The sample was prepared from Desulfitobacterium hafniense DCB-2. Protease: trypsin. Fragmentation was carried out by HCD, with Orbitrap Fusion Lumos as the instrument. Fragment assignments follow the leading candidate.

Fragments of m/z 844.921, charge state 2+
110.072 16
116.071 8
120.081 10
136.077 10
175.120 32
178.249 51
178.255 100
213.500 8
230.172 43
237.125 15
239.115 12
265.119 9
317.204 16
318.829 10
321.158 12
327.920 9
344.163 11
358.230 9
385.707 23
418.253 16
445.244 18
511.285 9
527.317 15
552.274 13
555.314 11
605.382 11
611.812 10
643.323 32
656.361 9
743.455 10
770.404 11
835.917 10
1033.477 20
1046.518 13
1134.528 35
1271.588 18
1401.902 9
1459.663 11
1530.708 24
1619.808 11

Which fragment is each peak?
y1 at 175.120, y5 at 643.323, y9 at 1033.477, y10 at 1134.528, y11 at 1271.588, b1 at 317.204, b2 at 418.253, b3 at 555.314, b4 at 656.361, b6 at 770.404, b6++ at 385.707, b8 at 1046.518, b9++ at 552.274, y2-NH3 at 321.158, a3 at 527.317, parent-H2O++ at 835.917, int TY-CO at 237.125, int TH at 239.115, int TY at 265.119, immonium H at 110.072, immonium F at 120.081, immonium Y at 136.077, cleaved tag at 230.172

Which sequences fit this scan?
[TMT6plex]-STHTGGFEGFTYR, 99%

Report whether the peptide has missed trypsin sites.
There are none.

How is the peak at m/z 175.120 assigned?
It is y1 at m/z 175.120: the last residue (R), charge 1+.

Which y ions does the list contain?
y1, y5, y9, y10 and y11.

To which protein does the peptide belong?
pyridoxal kinase (Dhaf_2653, B8FW67), residues 44 to 56.